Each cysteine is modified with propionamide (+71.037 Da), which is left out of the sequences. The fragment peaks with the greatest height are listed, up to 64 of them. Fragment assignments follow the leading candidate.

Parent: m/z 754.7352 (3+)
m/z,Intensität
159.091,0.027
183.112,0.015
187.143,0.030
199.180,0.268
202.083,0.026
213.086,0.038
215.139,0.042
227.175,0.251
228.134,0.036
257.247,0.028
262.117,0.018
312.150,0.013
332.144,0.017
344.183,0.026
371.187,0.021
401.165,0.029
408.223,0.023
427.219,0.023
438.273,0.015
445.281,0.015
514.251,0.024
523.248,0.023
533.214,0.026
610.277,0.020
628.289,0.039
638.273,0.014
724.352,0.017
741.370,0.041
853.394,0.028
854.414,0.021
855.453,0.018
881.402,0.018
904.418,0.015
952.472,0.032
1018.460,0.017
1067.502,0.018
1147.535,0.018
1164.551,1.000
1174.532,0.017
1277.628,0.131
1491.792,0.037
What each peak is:
y10+ 1164.551
a2+ 199.180
b2+ 227.175
y11+ 1277.628
internal-TI 215.139
internal-PD 213.086
y13+ 1491.792
internal-LN 228.134
y8+ 952.472
internal-TI-CO 187.143
y7+ 853.394
internal-NS 202.083
internal-ETI 344.183
y4+ 523.248
y3+ 408.223
y10-NH3+ 1147.535
b8-NH3+ 855.453
y9+ 1067.502
internal-FN 262.117
internal-TET 332.144
y5+ 638.273
Potential peptides: {"LLLNSTETIIPDVSKDDFNK": "high, 99%"}
Explained intensity: 83%
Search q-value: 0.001
Measured neutral mass: 2261.184 Da
Order taken from the database: L3-E7, T8-I9, S14-K15, F18-K20

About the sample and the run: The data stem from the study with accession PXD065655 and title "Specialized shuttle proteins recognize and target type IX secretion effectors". The sample was taken from Flavobacterium johnsoniae. Sample details: strain: CJ1827 (streptomycin-resistant derivative of ATCC 17061); material: cell lysate; medium: Casitone Yeast Extract (CYE); extract: anti-GFP co-immunoprecipitation after DSSO cross-linking. Proteolysis: trypsin. Spectra from Q Exactive Plus. Fragments with a clear isotope pattern were recalculated as singly charged ions.